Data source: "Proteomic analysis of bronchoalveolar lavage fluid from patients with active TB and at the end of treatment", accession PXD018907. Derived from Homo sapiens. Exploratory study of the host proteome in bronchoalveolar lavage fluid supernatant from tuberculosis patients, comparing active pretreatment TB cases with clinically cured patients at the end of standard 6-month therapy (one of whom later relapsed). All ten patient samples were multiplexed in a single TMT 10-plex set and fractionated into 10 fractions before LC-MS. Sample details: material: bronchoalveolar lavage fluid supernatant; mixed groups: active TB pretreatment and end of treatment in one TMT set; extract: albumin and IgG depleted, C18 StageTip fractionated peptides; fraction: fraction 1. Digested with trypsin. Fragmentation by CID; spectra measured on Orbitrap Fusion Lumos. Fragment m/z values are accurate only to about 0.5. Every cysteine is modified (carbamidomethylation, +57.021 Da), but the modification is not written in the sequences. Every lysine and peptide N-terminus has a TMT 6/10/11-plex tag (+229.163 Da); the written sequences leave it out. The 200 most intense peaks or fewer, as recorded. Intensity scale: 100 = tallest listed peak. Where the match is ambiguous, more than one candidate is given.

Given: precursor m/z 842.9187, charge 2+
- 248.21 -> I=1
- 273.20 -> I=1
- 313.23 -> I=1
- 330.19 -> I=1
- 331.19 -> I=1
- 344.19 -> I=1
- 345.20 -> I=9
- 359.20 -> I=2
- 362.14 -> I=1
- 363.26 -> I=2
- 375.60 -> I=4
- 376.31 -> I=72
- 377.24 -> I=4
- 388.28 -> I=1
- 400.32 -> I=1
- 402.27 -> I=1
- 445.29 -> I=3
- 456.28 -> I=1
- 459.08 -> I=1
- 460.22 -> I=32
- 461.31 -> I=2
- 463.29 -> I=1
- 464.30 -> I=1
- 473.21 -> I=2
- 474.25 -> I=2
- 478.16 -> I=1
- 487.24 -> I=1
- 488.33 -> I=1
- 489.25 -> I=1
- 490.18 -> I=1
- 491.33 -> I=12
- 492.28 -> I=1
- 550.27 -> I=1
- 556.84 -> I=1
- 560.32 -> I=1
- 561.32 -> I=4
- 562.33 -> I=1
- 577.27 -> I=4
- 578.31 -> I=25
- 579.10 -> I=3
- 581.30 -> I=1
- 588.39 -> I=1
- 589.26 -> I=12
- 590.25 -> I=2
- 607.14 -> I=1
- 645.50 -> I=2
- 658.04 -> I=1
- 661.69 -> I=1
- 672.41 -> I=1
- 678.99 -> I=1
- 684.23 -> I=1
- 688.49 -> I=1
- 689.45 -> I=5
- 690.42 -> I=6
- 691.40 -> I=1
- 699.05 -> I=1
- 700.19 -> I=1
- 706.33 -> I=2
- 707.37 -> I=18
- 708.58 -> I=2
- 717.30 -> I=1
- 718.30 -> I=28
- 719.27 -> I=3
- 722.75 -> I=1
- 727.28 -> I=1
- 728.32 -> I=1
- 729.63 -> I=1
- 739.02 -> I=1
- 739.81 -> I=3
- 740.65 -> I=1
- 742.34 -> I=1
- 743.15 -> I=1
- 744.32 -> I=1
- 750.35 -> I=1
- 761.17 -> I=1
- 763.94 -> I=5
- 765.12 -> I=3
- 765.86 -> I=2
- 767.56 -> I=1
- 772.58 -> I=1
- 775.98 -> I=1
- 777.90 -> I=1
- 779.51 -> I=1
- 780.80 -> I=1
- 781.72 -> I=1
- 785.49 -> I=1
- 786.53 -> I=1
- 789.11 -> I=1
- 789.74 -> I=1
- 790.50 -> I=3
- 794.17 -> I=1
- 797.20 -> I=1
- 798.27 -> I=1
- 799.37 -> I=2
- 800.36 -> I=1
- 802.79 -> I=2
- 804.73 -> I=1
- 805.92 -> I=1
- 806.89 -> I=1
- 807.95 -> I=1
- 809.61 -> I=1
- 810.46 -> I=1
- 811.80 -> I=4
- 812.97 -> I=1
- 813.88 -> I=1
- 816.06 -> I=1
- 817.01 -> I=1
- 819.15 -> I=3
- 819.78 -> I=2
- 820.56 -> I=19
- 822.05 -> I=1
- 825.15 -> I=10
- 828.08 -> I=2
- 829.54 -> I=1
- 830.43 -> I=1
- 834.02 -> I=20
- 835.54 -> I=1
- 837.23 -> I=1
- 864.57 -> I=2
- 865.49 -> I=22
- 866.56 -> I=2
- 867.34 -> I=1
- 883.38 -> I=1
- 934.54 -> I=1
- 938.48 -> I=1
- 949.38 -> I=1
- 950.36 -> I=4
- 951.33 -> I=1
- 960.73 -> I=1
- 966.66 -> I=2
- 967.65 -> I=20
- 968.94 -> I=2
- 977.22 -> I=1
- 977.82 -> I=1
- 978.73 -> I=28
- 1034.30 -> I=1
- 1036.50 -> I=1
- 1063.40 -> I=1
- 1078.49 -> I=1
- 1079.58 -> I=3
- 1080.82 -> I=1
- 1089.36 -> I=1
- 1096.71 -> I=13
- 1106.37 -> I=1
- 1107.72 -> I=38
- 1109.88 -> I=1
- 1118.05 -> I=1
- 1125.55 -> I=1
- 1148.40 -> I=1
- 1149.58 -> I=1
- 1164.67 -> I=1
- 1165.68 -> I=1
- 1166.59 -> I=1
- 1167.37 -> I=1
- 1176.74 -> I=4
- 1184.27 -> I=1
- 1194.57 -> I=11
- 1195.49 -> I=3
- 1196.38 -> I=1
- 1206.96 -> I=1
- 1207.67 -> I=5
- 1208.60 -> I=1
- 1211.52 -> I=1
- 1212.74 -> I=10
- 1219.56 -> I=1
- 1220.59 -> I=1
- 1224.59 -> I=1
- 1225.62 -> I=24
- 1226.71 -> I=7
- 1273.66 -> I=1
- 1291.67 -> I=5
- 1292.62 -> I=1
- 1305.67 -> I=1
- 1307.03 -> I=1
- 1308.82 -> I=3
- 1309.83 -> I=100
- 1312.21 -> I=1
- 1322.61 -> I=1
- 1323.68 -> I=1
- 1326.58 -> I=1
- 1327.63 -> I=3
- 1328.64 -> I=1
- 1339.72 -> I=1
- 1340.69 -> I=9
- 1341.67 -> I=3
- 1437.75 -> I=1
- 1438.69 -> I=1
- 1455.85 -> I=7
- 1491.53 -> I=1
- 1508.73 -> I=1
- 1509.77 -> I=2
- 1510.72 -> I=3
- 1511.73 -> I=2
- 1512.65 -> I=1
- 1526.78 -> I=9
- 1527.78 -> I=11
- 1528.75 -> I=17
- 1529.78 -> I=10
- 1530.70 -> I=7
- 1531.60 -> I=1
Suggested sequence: DDEEFIESN(+0.98)K
Reliability: 99%
Elemental formula: C67[13C]8H115N13[15N]2O28; Error: -1.0 ppm; Explained intensity: 53%; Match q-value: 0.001; Protein match: Ceruloplasmin (CP, P00450)
Fragment ions: b1+ at 345.20 | y1-NH3+ at 359.20 | y1+ at 376.31 | y1+ iso1 at 377.24 | b2+ at 460.22 | b2+ iso1 at 461.31 | y2+ at 491.33 | y2+ iso1 at 492.28 | y3+ at 578.31 | b3+ at 589.26 | b3+ iso1 at 590.25 | y4-H2O+ at 689.45 | y4+ at 707.37 | b4+ at 718.30 | b4+ iso1 at 719.27 | y5+ at 820.56 | parent-H2O++ at 834.02 | b5+ at 865.49 | b5+ iso1 at 866.56 | y6+ at 967.65 | y7+ at 1096.71 | b7+ at 1107.72 | b8+ at 1194.57 | b8+ iso1 at 1195.49 | y8-H2O+ at 1207.67 | y8-H2O+ iso1 at 1208.60 | y8+ at 1225.62 | y8+ iso1 at 1226.71 | b9-H2O+ at 1291.67 | b9-H2O+ iso1 at 1292.62 | y9+ at 1340.69 | y9+ iso1 at 1341.67